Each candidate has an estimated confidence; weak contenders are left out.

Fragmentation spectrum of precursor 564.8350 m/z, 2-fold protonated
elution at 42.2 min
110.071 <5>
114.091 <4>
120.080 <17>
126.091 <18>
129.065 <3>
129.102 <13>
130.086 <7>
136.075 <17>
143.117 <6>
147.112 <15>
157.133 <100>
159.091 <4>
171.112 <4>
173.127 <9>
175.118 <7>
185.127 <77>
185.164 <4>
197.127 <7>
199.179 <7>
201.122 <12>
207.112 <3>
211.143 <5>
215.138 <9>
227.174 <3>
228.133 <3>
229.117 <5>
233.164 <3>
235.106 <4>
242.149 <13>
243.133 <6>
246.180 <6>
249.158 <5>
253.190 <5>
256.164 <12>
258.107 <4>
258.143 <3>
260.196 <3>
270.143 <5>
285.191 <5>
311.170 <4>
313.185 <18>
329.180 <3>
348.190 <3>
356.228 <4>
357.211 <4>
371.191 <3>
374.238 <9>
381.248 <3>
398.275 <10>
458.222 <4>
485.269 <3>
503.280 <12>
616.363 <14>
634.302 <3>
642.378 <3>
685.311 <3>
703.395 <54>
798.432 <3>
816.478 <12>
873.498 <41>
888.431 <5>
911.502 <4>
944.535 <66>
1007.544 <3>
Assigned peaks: 129.065 int(AG) | 129.102 y1-H2O | 130.086 y1-NH3 | 143.117 int(GL-CO) | 147.112 y1 | 157.133 a2 | 171.112 int(GL) | 173.127 int(LS-CO) | 185.127 b2 | 201.122 int(LS) | 215.138 int(LE-CO) | 228.133 int(QV) | 242.149 int(LAG) | 243.133 int(LE) | 246.180 y2 | 256.164 b3 | 258.107 int(EQ) | 258.143 int(GLS) | 285.191 a4 | 313.185 b4 | 329.180 int(AGLS) | 356.228 y3-H2O | 357.211 y3-NH3 | 371.191 int(LEQ) | 374.238 y3 | 458.222 int(SLEQ) | 485.269 y4-H2O | 503.280 y4 | 616.363 y5 | 703.395 y6 | 816.478 y7 | 873.498 y8 | 944.535 y9
Call: ALAGLSLEQVK
Certainty: 99%
Mods: none
Theoretical neutral mass: 1127.6550 Da
Matched intensity: 76%
Neutral mass: 1127.655 Da
Stretches of unproven order: A1-L2

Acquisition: Sample conditions: organism: mouse gut microbiome with Escherichia coli spike-in; material: feces peptides spiked with E. coli peptides; treatment: 13C-labeled E. coli peptide spike-in; dose: 50 atom% 13C. Proteins were cut into peptides with trypsin. Instrument used: Orbitrap Fusion. Fragmentation used: HCD.